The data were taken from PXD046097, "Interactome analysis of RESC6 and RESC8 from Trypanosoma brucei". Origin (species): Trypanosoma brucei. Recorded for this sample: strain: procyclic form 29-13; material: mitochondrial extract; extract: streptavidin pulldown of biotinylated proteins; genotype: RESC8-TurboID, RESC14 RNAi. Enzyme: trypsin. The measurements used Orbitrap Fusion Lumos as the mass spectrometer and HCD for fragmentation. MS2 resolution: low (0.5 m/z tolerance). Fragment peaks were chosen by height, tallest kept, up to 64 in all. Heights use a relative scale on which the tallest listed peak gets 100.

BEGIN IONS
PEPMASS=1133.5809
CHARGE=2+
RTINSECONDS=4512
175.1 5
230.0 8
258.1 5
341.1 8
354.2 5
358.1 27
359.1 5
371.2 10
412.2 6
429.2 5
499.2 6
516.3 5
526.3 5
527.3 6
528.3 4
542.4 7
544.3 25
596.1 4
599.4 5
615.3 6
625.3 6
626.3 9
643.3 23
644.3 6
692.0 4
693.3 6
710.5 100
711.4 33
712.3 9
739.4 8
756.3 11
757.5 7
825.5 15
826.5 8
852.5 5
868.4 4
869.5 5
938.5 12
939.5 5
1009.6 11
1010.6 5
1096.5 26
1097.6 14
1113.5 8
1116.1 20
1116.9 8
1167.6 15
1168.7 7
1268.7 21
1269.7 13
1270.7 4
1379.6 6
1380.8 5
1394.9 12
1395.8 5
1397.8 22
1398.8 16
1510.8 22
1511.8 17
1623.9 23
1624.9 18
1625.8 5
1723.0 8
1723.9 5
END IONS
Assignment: DNQWVILETASALDPAGNPVR
Assignment confidence: 99%
Elemental formula: C99H156N28O33; Calculated mass: 2265.1390 Da; Precursor error: +3.7 ppm; Intensity explained: 83%; Bonds covered: 16 of 20; Protein: DUF2779 domain-containing protein (Tb11.02.4660, Q384Y7); Residues: 225-245; Species: Trypanosoma brucei; Residues whose order the peaks leave open: D1-N2, P15-A16, G17-N18, P19-V20
Annotation:
* 175.1 = y1
* 230.0 = b2
* 341.1 = b3-NH3
* 354.2 = y3-NH3
* 358.1 = b3
* 359.1 = b3+i
* 371.2 = y3
* 516.3 = a4
* 526.3 = b4-H2O
* 527.3 = b4-NH3
* 542.4 = y5
* 544.3 = b4
* 615.3 = a5
* 625.3 = b5-H2O
* 626.3 = b5-NH3
* 643.3 = b5
* 644.3 = b5+i
* 693.3 = y7-NH3
* 710.5 = y7
* 711.4 = y7+i
* 739.4 = b6-NH3
* 756.3 = b6
* 757.5 = b6+i
* 825.5 = y8
* 826.5 = y8+i
* 852.5 = b7-NH3
* 869.5 = b7
* 938.5 = y9
* 939.5 = y9+i
* 1009.6 = y10
* 1010.6 = y10+i
* 1096.5 = y11
* 1097.6 = y11+i
* 1167.6 = y12
* 1168.7 = y12+i
* 1268.7 = y13
* 1269.7 = y13+i
* 1397.8 = y14
* 1398.8 = y14+i
* 1510.8 = y15
* 1511.8 = y15+i
* 1623.9 = y16
* 1624.9 = y16+i
* 1723.0 = y17
* 1723.9 = y17+i